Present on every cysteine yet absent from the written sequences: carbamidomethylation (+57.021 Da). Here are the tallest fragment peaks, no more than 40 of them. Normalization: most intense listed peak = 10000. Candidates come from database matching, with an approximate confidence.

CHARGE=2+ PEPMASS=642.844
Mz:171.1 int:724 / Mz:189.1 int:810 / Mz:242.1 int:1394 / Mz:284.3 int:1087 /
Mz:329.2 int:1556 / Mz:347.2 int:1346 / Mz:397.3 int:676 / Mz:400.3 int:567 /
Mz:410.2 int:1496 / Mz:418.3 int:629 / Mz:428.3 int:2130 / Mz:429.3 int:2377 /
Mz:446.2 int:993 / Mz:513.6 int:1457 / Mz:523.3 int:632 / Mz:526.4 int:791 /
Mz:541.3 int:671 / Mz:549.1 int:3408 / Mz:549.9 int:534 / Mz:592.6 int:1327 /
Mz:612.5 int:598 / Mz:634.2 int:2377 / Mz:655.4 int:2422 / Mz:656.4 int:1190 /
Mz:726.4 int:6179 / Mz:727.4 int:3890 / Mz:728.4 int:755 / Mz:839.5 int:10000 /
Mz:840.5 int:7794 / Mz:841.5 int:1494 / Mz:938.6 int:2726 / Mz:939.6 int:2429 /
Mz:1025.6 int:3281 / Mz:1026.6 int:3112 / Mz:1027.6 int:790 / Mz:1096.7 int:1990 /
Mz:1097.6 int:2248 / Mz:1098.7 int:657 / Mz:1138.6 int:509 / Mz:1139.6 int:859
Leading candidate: TSASVLAEELHK
ID confidence: secure, 99%
Theoretical neutral mass: 1283.6721 Da | Backbone bonds with an ion: 11 of 11 | From protein: Kinectin (KTN1, Q86UP2) | Protein positions: 596-607 | Neutral mass: 1283.673 Da
Fragment matches:
- b2-H2O, 171.1
- b2, 189.1
- b3-H2O, 242.1
- y2, 284.3
- b4-H2O, 329.2
- b4, 347.2
- y3, 397.3
- a5, 418.3
- b5-H2O, 428.3
- b5-NH3, 429.3
- b5, 446.2
- y9^2+, 513.6
- y4, 526.4
- b6-H2O, 541.3
- y10^2+, 549.1
- y11^2+, 592.6
- b7-H2O, 612.5
- prec-H2O^2+, 634.2
- y5, 655.4
- y5 13C, 656.4
- y6, 726.4
- y7, 839.5
- y8, 938.6
- y9, 1025.6
- y10, 1096.7
- b11, 1138.6

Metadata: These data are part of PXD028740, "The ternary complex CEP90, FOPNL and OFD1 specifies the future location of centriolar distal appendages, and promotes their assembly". The sample comes from Homo sapiens. Conditions of this sample: strain: HEK293 Flp-In T-REx; material: centrosome-nucleus complexes; extract: streptavidin pull-down (BioID). Proteolysis was carried out with trypsin. Peptides were fragmented with CID and the spectra were recorded on Orbitrap Fusion. Fragments were measured at unit resolution, so match them within 0.5 m/z.